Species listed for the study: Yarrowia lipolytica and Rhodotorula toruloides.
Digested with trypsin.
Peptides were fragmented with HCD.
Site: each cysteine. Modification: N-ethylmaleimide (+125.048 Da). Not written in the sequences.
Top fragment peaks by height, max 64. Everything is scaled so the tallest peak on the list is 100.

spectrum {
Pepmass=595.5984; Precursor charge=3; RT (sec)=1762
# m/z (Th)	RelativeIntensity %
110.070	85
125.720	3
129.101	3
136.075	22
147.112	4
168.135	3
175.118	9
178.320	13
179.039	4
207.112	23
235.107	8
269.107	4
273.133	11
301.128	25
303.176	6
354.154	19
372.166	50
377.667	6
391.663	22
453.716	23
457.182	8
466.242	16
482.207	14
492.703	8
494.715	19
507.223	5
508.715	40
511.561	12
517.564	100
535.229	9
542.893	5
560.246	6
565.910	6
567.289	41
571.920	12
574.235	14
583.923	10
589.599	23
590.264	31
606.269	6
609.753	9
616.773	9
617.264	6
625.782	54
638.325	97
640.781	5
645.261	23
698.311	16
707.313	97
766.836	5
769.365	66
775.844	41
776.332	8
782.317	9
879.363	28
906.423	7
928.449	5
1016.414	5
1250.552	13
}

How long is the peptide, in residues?
It contains 16 residues.

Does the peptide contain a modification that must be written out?
No, nothing to report.

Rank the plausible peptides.
AYHYAGTDHMATYAGR, probability 0.99

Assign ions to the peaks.
110.070 H immonium, 136.075 Y immonium, 175.118 y1, 207.112 a2, 235.107 b2, 269.107 internal-HM, 273.133 internal-YH-CO, 301.128 internal-YH, 303.176 y3, 354.154 b3-H2O, 372.166 b3, 453.716 y8++, 466.242 y4, 508.715 b9++, 517.564 y14+++, 535.229 b4, 567.289 y5, 571.920 y15+++, 574.235 b10++, 589.599 precursor-H2O+++, 590.264 y11++, 606.269 b5, 609.753 b11++, 616.773 y12-H2O++, 617.264 y12-NH3++, 625.782 y12++, 638.325 y6, 698.311 y13-H2O++, 707.313 y13++, 766.836 y14-H2O++, 769.365 y7, 775.844 y14++, 879.363 b8, 906.423 y8, 1016.414 b9, 1250.552 y12